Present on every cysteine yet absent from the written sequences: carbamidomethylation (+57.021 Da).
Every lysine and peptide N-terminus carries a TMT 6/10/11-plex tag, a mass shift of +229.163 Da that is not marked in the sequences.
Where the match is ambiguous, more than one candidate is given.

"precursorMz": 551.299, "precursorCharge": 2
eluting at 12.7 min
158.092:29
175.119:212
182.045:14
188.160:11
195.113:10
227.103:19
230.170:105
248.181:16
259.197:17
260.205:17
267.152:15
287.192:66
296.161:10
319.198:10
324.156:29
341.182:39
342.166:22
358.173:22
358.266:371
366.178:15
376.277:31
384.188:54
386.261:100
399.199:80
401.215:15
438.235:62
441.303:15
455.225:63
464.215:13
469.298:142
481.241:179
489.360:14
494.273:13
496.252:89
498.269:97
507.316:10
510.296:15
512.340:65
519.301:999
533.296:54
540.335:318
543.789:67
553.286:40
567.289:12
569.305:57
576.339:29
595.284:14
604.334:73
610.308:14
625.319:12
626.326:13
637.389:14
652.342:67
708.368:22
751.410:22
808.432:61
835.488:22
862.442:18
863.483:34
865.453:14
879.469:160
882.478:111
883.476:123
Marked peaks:
175.12	y1 +R
401.22	y3 +PE
498.27	y4 +P
569.31	y5 +A
287.19	b1 +G
386.26	b2 +V
533.30	b3 +M[Oxidation]
604.33	b4 +A
158.09	y1-NH3
384.19	y3-NH3
481.24	y4-NH3
652.34	y6-CH4SO
751.41	y7-CH4SO
399.20	y7-H2O++
469.30	b3-CH4SO
540.34	b4-CH4SO
637.39	b5-CH4SO
863.48	b7-CH4SO
259.20	a1
358.27	a2
576.34	a4
519.30	precursor-CH4SO++
324.16	int. PPE
230.17	cleaved tag
Best match: GVM[Oxidation]APPER
Posterior probability: 0.99
Alternatives: none
PTMs: oxidation on M3
Chemical formula: C44[13C]4H81N12[15N]O14S
Intensity explained: 71%
Backbone bonds with an ion: 6 of 7
Neutral mass: 1100.583 Da
Residues whose order the peaks leave open: P6-E7

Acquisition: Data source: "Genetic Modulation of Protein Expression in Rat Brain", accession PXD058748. Derived from Rattus norvegicus. Sample details: material: whole brain. Protease used: trypsin. The measurements used Orbitrap Fusion as the mass spectrometer and HCD for fragmentation.